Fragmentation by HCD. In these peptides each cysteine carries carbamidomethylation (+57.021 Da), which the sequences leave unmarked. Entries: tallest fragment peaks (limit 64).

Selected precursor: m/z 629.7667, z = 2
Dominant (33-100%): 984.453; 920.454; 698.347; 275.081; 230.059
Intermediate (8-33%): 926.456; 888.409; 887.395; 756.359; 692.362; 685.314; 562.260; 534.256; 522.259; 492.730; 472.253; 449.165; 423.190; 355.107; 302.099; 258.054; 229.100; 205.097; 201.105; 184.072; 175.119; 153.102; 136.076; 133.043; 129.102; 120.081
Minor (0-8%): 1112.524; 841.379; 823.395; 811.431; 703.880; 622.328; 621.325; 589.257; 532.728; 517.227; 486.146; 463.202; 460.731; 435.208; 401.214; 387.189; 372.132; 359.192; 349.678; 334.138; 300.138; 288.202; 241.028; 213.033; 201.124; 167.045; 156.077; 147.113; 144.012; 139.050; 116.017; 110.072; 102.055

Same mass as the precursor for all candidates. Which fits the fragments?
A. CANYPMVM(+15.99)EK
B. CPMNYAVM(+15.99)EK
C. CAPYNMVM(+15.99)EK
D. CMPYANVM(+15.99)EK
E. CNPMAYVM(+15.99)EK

E, sequence CNPMAYVM(+15.99)EK.

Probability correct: 99%
Peak annotations: 102.055 imm(E); 129.102 y1-H2O+; 133.043 a1+; 136.076 imm(Y); 147.113 y1+; 258.054 b2-NH3+; 275.081 b2+; 300.138 internal-PMA; 355.107 b3-NH3+; 359.192 y3-CH4SO+; 372.132 b3+; 423.190 y3+; 460.731 y8-CH4SO++; 463.202 internal-PMAY; 486.146 b4-NH3+; 492.730 y8++; 522.259 y4+; 621.325 y5-CH4SO+; 692.362 y6-CH4SO+; 756.359 y6+; 887.395 y7+; 920.454 y8-CH4SO+; 984.453 y8+